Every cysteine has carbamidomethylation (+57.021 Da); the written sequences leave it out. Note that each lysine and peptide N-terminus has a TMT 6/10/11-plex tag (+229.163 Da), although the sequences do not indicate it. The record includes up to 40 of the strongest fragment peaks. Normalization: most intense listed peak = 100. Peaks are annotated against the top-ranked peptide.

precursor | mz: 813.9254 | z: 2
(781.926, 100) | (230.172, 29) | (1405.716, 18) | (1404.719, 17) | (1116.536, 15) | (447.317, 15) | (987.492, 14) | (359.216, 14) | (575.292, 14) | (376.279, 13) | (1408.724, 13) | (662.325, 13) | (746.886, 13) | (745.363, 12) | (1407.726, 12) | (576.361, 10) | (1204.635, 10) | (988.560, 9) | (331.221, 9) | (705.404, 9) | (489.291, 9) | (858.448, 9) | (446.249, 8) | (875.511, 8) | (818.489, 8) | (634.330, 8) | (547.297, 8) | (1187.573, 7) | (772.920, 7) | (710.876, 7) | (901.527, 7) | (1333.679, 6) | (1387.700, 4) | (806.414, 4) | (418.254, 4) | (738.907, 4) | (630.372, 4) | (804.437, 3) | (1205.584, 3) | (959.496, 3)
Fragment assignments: {"230.172": "tag ion", "331.221": "a1", "359.216": "b1", "376.279": "y1", "418.254": "a2", "446.249": "b2", "447.317": "y2", "547.297": "a3", "575.292": "b3", "576.361": "y3", "634.330": "a4", "662.325": "b4", "705.404": "y4", "745.363": "b5-CH4SO", "781.926": "parent-CH4SO 2+", "818.489": "y5", "858.448": "b6-CH4SO", "901.527": "y6-CH4SO", "987.492": "b7-CH4SO", "988.560": "y7-CH4SO", "1116.536": "b8-CH4SO", "1187.573": "b9-CH4SO", "1204.635": "y9-CH4SO"}
Ranking:
- ESESM[Oxidation]LEEAK, probability 99%
PTMs: oxidation on M5; Formula: C62[13C]8H117N13[15N]2O26S; Theoretical neutral mass: 1625.8224 Da; Precursor error: +8.5 ppm; Matched intensity: 72%; Cleavages seen: 9 of 9; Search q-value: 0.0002; Protein match: Ribonuclease J (rnj, B8FQY7); Taxon: Desulfitobacterium hafniense; Observed mass: 1625.836 Da; Residues the ladder does not order: none

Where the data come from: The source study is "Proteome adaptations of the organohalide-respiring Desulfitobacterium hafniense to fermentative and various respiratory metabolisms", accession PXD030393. Species of origin: Desulfitobacterium hafniense DCB-2. Peptides were produced with trypsin as the protease. Acquisition details: instrument Orbitrap Fusion Lumos, fragmentation HCD.